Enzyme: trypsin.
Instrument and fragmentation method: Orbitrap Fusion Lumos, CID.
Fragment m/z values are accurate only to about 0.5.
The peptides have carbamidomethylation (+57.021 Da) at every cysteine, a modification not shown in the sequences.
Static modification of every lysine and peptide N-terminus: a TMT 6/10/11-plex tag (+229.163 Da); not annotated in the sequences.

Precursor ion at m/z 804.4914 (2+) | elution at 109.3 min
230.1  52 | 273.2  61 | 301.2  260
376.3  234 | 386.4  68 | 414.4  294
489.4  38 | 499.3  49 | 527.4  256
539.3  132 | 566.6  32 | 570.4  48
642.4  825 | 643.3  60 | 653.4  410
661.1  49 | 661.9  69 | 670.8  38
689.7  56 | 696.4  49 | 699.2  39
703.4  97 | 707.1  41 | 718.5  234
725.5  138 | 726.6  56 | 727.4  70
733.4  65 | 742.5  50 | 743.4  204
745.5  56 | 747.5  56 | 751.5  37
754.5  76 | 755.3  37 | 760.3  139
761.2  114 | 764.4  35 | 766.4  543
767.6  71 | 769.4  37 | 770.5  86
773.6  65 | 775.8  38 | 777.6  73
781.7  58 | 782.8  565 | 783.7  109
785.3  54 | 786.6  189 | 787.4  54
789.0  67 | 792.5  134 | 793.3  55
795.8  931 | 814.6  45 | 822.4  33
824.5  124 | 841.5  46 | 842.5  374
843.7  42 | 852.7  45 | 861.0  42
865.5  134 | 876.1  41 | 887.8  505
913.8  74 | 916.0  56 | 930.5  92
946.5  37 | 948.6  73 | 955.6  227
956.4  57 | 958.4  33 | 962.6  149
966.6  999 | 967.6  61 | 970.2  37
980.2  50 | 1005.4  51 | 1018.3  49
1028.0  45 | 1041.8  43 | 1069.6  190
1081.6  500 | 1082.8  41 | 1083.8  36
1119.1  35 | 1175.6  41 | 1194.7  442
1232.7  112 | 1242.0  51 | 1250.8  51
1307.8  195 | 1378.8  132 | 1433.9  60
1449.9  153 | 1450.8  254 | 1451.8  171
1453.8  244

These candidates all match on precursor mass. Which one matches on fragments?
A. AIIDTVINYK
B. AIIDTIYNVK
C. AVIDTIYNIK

Answer A: AIIDTVINYK.

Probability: 99%
What each peak is:
- 273.2: a1
- 301.2: b1
- 376.3: y1
- 386.4: a2
- 414.4: b2
- 499.3: a3
- 527.4: b3
- 539.3: y2
- 642.4: b4
- 643.3: b4 isotope
- 653.4: y3
- 725.5: b5-H2O
- 726.6: b5-H2O isotope
- 743.4: b5
- 766.4: y4
- 767.6: y4 isotope
- 795.8: precursor-H2O++
- 824.5: b6-H2O
- 842.5: b6
- 865.5: y5
- 948.6: y6-H2O
- 955.6: b7
- 966.6: y6
- 967.6: y6 isotope
- 1069.6: b8
- 1081.6: y7
- 1194.7: y8
- 1232.7: b9
- 1307.8: y9